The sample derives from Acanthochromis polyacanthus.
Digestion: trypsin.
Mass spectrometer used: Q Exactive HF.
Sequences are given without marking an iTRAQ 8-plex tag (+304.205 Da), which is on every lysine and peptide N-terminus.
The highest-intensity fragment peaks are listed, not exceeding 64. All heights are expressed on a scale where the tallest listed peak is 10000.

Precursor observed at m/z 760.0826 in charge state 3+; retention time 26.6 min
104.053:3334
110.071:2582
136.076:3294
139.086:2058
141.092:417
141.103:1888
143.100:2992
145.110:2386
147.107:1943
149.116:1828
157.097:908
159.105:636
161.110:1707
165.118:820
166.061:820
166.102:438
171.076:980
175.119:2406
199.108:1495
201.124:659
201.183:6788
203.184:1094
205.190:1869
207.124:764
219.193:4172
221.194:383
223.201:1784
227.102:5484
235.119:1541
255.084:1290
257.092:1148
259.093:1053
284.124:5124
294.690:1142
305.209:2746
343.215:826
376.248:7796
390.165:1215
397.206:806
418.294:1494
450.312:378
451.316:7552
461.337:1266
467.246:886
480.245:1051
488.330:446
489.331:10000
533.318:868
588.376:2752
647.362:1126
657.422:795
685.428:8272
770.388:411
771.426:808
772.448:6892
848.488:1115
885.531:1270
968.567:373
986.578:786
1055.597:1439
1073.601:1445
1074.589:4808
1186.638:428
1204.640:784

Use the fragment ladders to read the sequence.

The neutral mass of the precursor (m/z 760.0826, 3+) is 2277.226 Da.

y ladder as read from the C-terminus, with water plus a proton (19.018) as the base:
y1 451.316: +432.298 = K(+304.21)
y2 588.376: +137.060 = H
y3 685.428: +97.052 = P
y4 848.488: +163.060 = Y
y6 1074.589: +226.101 = a gap that fits E + P (order open)
Difference between MH+ and the last y ion: 1203.64 = a gap, not read here

From a start of one proton (1.007), the b ions read from the N-terminal end:
b1 376.248: +375.241 = A with the terminal +304.21
b2 489.331: +113.083 = L/I
b4 657.422: +168.091 = a gap that fits A + P (order open)
b5 772.448: +115.026 = D
b6 885.531: +113.083 = L/I
b7 986.578: +101.047 = T
b8 1073.601: +87.023 = S
b9 1204.640: +131.039 = M

Result: AL{168.091}DLTSM{226.101}YPHK, incomplete where a mass is shown. Mass does not tell L from I, so L stands for either.

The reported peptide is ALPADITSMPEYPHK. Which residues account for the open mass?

Gap 168.091 -> PA (168.090)
Gap 226.101 -> PE (226.095)
Total: 2277.229 Da calculated, 2277.226 Da from the precursor.

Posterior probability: 99%
Identified fragments:
489.331	b2
685.428	y3
376.248	b1
451.316	y1
772.448	b5
227.102	internal-PE
284.124	internal-PAD
1074.589	y6
104.053	Imm-M
136.076	Imm-Y
588.376	y2
305.209	whole tag
110.071	Imm-H
235.119	internal-PH
199.108	internal-PE-CO
1073.601	b8
1055.597	b8-H2O
885.531	b6
461.337	a2
390.165	internal-PEY
294.690	y2^2
848.488	y4
343.215	y3^2
397.206	internal-LPAD
657.422	b4
986.578	b7
1204.640	b9
207.124	internal-PH-CO
1186.638	b9-H2O
968.567	b7-H2O